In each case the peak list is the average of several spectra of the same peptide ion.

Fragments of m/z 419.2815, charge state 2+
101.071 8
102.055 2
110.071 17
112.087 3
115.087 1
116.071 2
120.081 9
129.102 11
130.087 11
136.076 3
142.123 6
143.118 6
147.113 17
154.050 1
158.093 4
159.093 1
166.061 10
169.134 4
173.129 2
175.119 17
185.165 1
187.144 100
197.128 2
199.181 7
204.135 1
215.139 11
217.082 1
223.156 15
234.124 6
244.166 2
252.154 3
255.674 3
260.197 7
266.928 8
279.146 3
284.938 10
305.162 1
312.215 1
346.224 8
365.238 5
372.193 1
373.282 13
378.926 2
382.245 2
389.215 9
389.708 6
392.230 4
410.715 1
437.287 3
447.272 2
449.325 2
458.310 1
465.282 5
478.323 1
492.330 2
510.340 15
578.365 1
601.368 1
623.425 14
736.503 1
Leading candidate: TIIHLLK [0.99]
Modifications: none
Chemical formula: C40H72N10O9
Monoisotopic mass: 836.5484 Da
Species: Escherichia coli
Order taken from the database: none
Peak labels: 187.144: a2+; 147.113: y1+; 110.071: imm(H); 510.340: y4+; 623.425: y5+; 373.282: y3+; 129.102: y1-H2O+; 215.139: b2+; 130.087: y1-NH3+; 260.197: y2+; 465.282: b4+; 255.674: y4++; 437.287: a4+; 447.272: b4-H2O+; 492.330: y4-H2O+; 197.128: b2-H2O+; 578.365: b5+; 736.503: y6+; 312.215: y5++

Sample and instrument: Origin (species): Escherichia coli. Ion dissociation was performed by HCD.